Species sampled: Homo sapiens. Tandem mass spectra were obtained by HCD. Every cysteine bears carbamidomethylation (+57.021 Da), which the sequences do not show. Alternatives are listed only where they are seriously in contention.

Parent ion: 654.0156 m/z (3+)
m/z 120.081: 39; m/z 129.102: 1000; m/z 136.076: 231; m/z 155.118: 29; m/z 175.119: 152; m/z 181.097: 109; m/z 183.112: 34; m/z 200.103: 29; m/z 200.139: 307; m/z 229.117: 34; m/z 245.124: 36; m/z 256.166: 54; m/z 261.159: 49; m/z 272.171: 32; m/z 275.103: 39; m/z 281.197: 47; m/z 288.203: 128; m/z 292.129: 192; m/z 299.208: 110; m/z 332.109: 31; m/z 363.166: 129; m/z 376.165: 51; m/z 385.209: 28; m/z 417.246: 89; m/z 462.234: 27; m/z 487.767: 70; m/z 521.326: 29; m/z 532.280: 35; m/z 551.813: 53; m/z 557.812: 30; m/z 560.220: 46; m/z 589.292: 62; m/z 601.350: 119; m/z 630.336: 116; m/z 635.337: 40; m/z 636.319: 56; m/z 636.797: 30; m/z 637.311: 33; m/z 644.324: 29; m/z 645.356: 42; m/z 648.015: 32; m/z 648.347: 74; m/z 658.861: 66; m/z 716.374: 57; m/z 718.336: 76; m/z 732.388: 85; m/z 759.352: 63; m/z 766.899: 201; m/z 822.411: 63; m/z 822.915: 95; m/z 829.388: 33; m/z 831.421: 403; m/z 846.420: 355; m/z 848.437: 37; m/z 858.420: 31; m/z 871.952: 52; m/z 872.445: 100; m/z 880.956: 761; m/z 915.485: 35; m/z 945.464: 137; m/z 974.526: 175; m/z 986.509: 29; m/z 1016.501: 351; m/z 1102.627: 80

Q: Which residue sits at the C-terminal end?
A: R, that is, arginine.

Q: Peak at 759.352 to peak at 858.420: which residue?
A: The residue matching the gap of 99.068 is valine (V), residue mass 99.068.

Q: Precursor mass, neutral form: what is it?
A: The calculation (m/z − 1.00728) × 3 returns 1959.025 Da.

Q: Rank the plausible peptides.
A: AKVETDDVKKNSLDELR
Chance of being right: 99%

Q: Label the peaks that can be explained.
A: 175.119 [y1], 288.203 [y2], 417.246 [y3], 645.356 [y5], 732.388 [y6], 974.526 [y8], 487.767 [y8^2], 1102.627 [y9], 551.813 [y9^2], 601.350 [y10^2], 658.861 [y11^2], 716.374 [y12^2], 766.899 [y13^2], 831.421 [y14^2], 880.956 [y15^2], 630.336 [y16^3], 200.139 [b2], 299.208 [b3], 644.324 [b6], 759.352 [b7], 858.420 [b8], 986.509 [b9], 557.812 [b10^2], 822.411 [y14-H2O^2], 822.915 [y14-NH3^2], 871.952 [y15-H2O^2], 872.445 [y15-NH3^2], 183.112 [b2-NH3], 281.197 [b3-H2O], 648.015 [precursor-H2O^3], 648.347 [precursor-NH3^3], 229.117 [int VE], 332.109 [int TDD]